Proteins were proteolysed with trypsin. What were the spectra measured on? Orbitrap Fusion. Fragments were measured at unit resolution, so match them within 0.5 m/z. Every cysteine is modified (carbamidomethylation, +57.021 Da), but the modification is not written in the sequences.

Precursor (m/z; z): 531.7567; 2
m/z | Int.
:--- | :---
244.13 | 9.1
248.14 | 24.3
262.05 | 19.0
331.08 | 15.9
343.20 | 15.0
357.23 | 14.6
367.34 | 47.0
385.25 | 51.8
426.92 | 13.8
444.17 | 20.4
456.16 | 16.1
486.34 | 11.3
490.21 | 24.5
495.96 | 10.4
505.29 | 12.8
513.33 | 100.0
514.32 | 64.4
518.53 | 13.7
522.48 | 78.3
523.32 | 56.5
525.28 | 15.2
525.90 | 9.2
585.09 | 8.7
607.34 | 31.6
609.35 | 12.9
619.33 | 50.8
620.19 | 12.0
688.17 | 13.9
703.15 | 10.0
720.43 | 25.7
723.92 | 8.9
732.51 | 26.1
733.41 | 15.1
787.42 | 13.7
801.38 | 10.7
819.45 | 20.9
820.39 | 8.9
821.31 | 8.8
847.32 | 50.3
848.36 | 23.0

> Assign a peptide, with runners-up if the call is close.
TNDLEDISR
Match confidence: 99%
Also possible: none close

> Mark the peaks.
262.05 -> y(2); 490.21 -> y(4); 619.33 -> y(5); 732.51 -> y(6); 847.32 -> y(7); 331.08 -> b(3); 444.17 -> b(4); 688.17 -> b(6); 801.38 -> b(7); 244.13 -> y(2)-H2O; 357.23 -> y(3)-H2O; 522.48 -> prec-H2O^2; 620.19 -> y(5) isotope; 733.41 -> y(6) isotope; 848.36 -> y(7) isotope